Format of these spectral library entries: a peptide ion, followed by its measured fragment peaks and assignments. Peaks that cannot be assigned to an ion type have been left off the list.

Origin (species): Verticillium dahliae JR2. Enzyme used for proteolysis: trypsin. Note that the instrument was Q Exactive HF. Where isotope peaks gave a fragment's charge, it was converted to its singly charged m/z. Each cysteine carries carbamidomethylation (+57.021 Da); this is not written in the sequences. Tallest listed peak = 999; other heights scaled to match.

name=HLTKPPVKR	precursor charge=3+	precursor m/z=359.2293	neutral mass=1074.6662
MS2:
596.388 <999> y(5)
499.335 <905> y(4)
480.294 <47> b(4)
422.273 <39> KPPV internal
402.284 <129> y(3)
303.214 <128> y(2)
289.176 <209> b(5)(2+)
251.150 <831> b(2)
250.172 <131> y(4)(2+)
230.151 <131> TK internal
223.155 <473> a(2)
175.119 <466> y(1)
158.092 <462> y(1)-17
110.072 <931> imm(H)
86.097 <73> imm(L/I)
84.081 <150> imm(K-17)
//
Posterior probability: 99%

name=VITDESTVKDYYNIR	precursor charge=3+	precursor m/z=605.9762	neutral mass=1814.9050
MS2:
1603.759 <999> y(13)
1585.736 <63> y(13)-18
1502.702 <130> y(12)
1387.681 <198> y(11)
1258.638 <150> y(10)
1171.610 <130> y(9)
1070.562 <131> y(8)
971.494 <439> y(7)
843.400 <407> y(6)
728.372 <265> y(5)
685.336 <53> y(11)-18(2+)
565.307 <85> y(4)
535.783 <14> y(8)(2+)
433.154 <39> TDES internal
402.244 <43> y(3)
346.124 <94> TDE internal
332.109 <14> DES internal
328.112 <12> TDE-18 internal
318.128 <12> EST internal
314.097 <13> DES-18 internal
300.119 <20> EST-18 internal
288.202 <18> y(2)
245.075 <44> DE internal
228.170 <15> VK internal
228.133 <11> NI internal
217.082 <163> TD internal
215.138 <40> IT internal
213.160 <141> b(2)
189.086 <49> ST internal
187.144 <10> IT-28 internal
185.165 <749> a(2)
175.119 <92> y(1)
171.076 <43> ST-18 internal
136.075 <18> imm(Y)
//
Posterior probability: 99%